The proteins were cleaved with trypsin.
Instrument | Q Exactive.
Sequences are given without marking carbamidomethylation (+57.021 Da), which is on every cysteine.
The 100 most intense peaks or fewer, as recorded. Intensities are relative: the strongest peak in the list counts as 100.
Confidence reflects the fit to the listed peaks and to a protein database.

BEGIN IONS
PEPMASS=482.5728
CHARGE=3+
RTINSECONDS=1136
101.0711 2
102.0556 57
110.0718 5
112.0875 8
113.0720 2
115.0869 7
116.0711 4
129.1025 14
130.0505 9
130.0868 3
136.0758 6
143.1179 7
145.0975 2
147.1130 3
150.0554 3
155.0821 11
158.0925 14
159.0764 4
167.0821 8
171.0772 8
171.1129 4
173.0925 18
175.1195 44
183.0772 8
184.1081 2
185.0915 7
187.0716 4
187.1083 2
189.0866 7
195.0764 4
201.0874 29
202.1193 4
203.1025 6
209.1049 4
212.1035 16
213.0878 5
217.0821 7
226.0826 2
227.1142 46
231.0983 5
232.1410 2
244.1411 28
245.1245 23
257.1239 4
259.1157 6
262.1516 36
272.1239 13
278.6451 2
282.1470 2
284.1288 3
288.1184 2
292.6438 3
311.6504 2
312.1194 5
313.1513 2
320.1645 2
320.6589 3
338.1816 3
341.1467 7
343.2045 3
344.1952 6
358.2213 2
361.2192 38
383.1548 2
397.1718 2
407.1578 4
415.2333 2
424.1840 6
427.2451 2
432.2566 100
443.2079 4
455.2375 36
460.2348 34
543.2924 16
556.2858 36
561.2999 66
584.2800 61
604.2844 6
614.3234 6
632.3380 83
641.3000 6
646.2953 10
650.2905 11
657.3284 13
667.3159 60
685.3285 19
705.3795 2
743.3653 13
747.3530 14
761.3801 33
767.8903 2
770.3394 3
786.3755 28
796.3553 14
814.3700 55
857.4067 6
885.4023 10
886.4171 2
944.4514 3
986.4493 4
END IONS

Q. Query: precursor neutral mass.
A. The expression (m/z − 1.00728) × 3 evaluates to 1444.697 Da.

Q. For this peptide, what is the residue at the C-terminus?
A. Arginine [R].

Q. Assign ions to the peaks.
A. 175.1195 (y(1)) | 262.1516 (y(2)) | 361.2192 (y(3)) | 432.2566 (y(4)) | 561.2999 (y(5)) | 632.3380 (y(6)) | 761.3801 (y(7)) | 244.1411 (b(2)) | 455.2375 (b(4)) | 584.2800 (b(5)) | 292.6438 (b(5) 2+) | 685.3285 (b(6)) | 814.3700 (b(7)) | 885.4023 (b(8)) | 443.2079 (b(8) 2+) | 158.0925 (y(1)-NH3) | 245.1245 (y(2)-NH3) | 344.1952 (y(3)-NH3) | 415.2333 (y(4)-NH3) | 543.2924 (y(5)-H2O) | 614.3234 (y(6)-H2O) | 743.3653 (y(7)-H2O) | 227.1142 (b(2)-NH3) | 284.1288 (b(5)-NH3 2+) | 667.3159 (b(6)-H2O) | 796.3553 (b(7)-H2O) | 427.2451 (a(4)) | 556.2858 (a(5)) | 657.3284 (a(6)) | 786.3755 (a(7)) | 143.1179 (int AV-CO) | 171.1129 (int AV) | 173.0925 (int EA-CO) | 183.0772 (int EA-H2O) | 184.1081 (int PN-CO) | 187.1083 (int VS) | 201.0874 (int EA) | 203.1025 (int ET-CO) | 212.1035 (int PN) | 213.0878 (int ET-H2O) | 231.0983 (int ET) | 272.1239 (int AEA) | 341.1467 (int PNE) | 102.0556 (Imm-E) | 112.0875 (Imm-R-NH3)

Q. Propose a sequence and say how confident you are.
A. SRPNETEAEAVSR
Estimated confidence: 99%
Could also be: none

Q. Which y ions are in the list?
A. y1, y2, y3, y4, y5, y6 and y7.

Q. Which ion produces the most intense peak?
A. m/z 432.2566 = y(4); the last 4 residues (AVSR), charge 1+.

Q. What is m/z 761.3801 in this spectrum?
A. m/z 761.3801 is labelled y(7), which refers to the last 7 residues (EAEAVSR), charge 1+.

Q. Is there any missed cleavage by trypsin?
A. None.